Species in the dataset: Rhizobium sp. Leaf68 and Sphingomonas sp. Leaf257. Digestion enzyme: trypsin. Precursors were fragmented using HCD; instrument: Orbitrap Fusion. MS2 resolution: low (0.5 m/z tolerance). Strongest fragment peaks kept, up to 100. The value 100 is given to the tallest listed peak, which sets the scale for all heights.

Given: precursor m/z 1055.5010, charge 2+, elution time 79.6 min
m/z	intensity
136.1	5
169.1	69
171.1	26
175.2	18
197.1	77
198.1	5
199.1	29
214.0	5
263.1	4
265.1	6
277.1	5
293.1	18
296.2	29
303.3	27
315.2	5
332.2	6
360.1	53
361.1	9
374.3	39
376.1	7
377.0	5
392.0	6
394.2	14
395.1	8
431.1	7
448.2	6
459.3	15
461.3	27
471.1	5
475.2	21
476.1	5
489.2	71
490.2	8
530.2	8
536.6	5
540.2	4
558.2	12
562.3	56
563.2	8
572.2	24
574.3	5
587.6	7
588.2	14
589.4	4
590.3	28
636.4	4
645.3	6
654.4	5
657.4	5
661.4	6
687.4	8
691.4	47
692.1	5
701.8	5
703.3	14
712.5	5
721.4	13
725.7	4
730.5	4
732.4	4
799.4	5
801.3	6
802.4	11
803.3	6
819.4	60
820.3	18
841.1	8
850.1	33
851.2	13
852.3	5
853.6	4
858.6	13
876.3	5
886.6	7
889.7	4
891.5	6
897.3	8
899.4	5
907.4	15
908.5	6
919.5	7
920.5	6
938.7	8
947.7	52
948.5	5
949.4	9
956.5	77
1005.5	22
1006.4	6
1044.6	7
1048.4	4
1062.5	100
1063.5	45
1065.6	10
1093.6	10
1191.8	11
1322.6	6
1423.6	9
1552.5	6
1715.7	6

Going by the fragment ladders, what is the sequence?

A neutral mass of 2108.987 Da follows from the precursor at m/z 1055.5010 with charge 2+.

In the y series, reading runs from the C-terminus and begins at water plus a proton (19.018):
y1 175.2: +156.2 = R
y? 303.3: +128.1 = a gap (could be K/Q, or A + G, in either order)
y? 374.3: +71.0 = A
y? 475.2: +100.9 = T
y? 562.3: +87.1 = S
y? 691.4: +129.1 = E
y? 819.4: +128.0 = K/Q
y? 1005.5: +186.1 = W
y? 1062.5: +57.0 = G
y? 1322.6: +260.1 = a gap (could be E + M, or F + L/I, or L/I + M(+15.99), or P + Y, in either order)
y? 1423.6: +101.0 = T
y? 1715.7: +292.1 = a gap (could be E + Y, in either order)
Beyond the last y ion, up to the whole peptide (MH+): 394.3 = residues not identified by this step

b ladder from the N-terminus, baseline proton = 1.007:
b2 199.1: +198.1 = a gap (could be P + T, or V + V, in either order)
b3 296.2: +97.1 = P
b5 558.2: +262.0 = a gap (could be D + F, or D + M(+15.99), or M + M, or V + Y, in either order)
b6 687.4: +129.2 = E
b8 919.5: +232.1 = a gap (could be M + T, in either order)
b9 1048.4: +128.9 = E

Between the cleavages of b 296.2 and y 1715.7, by the precursor mass: 99.1 = V
Between the cleavages of b 558.2 and y 1715.7, by the precursor mass: 162.9 = Y
Between the cleavages of b 919.5 and y 1322.6, by the precursor mass: 131.1 = M

Sequence with mass gaps: (198.1 Da)PVYETMEGW(K/Q)ESTA(128.1 Da)R.

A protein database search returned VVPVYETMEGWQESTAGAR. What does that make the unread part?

VV accounts for the 198.1 gap (calc. 198.137).
GA accounts for the 128.1 gap (calc. 128.059).
Peptide mass: 2108.984 Da (calculated).

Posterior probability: 99%
What each peak is:
1062.5: y10
956.5: y17 2+
819.4: y8
562.3: y6
691.4: y7
1063.5: y10 isotope
374.3: y4
199.1: b2
296.2: b3
303.3: y3
171.1: a2
1005.5: y9
475.2: y5
820.3: y8 isotope
175.2: y1
703.3: y13-H2O 2+
858.6: y15 2+
558.2: b5
802.4: y8-NH3
1423.6: y13
563.2: y6 isotope
687.4: b6
1044.6: y10-H2O
919.5: b8
1715.7: y15
803.3: y8-NH3 isotope
1322.6: y12
801.3: y8-H2O
891.5: a8
1006.4: y9 isotope
476.1: y5 isotope
712.5: y13 2+
136.1: immonium Y
1048.4: b9